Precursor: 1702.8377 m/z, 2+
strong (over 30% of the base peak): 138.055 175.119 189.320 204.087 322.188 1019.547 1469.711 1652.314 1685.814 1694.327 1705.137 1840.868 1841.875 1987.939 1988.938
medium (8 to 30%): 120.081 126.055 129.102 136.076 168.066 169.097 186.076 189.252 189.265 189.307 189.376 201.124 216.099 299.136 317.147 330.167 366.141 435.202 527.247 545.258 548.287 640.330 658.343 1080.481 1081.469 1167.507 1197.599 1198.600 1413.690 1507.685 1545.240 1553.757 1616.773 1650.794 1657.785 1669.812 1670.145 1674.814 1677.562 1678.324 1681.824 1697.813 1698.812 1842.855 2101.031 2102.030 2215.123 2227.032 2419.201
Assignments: 120.081 F immonium | 175.119 y1 | 216.099 internal-GGT | 435.202 y3 | 548.287 y4 | 1197.599 y11 | 1198.600 y11 iso1 | 1469.711 y15 | 1616.773 y16 | 1685.814 y17-18 | 1694.327 precursor-17^2 | 1840.868 y18 | 1841.875 y18 iso1 | 1987.939 y19 | 1988.938 y19 iso1 | 2101.031 y20 | 2102.030 y20 iso1
Rank 1: LADQC(+57.02)TGLQGFLIFHSFGGGTGSGFTSLLMER
Posterior probability: 0.90
Calculated monoisotopic mass: 3403.6329 Da
Mass error: +8.2 ppm
Share of listed intensity explained: 31%
Bonds covered: 9 of 31
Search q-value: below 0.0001
Protein: Tubulin alpha chain (P52273)
Protein positions: 125-156
Species: Bombyx mori
Measured neutral mass: 3403.661 Da
Order not shown by the fragments: L1-L12, H15-S16, G18-T21, G22-L28, M30-E31

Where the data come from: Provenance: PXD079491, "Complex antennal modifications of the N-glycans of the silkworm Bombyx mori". The biological material was derived from Bombyx mori. Sample conditions: extract: HILIC glycopeptide enrichment, trypsin in-solution digest. For digestion, trypsin was used. Mass spectrometer Q Exactive HF, fragmentation HCD.